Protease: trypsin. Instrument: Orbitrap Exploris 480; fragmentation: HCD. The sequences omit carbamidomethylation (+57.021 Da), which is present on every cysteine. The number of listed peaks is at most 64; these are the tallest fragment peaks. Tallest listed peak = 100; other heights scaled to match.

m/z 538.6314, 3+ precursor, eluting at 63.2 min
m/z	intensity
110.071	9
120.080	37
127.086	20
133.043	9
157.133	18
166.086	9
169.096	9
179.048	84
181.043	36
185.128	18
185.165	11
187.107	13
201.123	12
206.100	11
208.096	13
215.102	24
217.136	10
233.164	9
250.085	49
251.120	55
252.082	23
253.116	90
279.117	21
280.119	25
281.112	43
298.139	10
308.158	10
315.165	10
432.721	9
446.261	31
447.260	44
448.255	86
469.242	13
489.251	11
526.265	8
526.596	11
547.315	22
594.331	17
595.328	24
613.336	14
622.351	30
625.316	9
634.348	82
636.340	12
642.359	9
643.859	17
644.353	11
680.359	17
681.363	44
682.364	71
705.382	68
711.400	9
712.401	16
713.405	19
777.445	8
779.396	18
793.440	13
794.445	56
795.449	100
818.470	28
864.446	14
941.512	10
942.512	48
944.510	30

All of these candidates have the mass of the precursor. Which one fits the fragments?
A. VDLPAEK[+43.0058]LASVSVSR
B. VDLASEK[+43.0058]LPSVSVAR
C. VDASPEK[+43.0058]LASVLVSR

A; VDLPAEK[+43.0058]LASVSVSR. How many b and y ions does each candidate match? 9 for A, 2 for B and 1 for C.

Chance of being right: 85%
Assigned peaks: 448.255 y4, 547.315 y5, 634.348 y6, 705.382 y7, 818.470 y8, 595.328 y11²⁺, 643.859 y12²⁺, 215.102 b2, 625.316 b6, 779.396 b7-NH3, 187.107 a2, 298.139 internal PAE, 469.242 internal PAEK[+43.0058]